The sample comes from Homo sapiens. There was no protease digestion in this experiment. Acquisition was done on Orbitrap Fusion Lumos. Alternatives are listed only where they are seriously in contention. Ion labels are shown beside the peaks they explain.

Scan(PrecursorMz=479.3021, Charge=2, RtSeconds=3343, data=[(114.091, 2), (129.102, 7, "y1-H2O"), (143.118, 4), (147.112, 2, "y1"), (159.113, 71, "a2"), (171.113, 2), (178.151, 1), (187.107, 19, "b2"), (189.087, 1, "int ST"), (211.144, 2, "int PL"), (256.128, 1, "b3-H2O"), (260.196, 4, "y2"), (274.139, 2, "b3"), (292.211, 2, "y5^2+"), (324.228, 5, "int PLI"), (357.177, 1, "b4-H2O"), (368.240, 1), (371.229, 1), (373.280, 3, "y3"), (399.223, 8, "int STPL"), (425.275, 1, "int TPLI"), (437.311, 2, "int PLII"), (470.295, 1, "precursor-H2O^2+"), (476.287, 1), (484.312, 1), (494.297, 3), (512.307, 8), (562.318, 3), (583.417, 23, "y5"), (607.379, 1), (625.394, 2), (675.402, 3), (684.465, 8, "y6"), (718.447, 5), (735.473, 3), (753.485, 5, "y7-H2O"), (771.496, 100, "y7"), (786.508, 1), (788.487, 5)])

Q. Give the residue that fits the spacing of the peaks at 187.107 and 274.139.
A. The residue mass of serine (S) is 87.032, which matches the gap of 87.032.

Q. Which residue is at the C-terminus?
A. The residue is lysine (K).

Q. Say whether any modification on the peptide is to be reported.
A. No, nothing to report.

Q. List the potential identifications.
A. {"SVSTPLIIK": "99%"}

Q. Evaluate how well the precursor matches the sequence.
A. m/z calculated: 479.3026. Resulting error: -1.0 ppm.

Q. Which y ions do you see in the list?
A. y1, y2, y3, y5, y6 and y7.

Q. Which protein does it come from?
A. Dimethyladenosine transferase 1, mitochondrial (TFB1M, Q8WVM0), residues 145 to 153.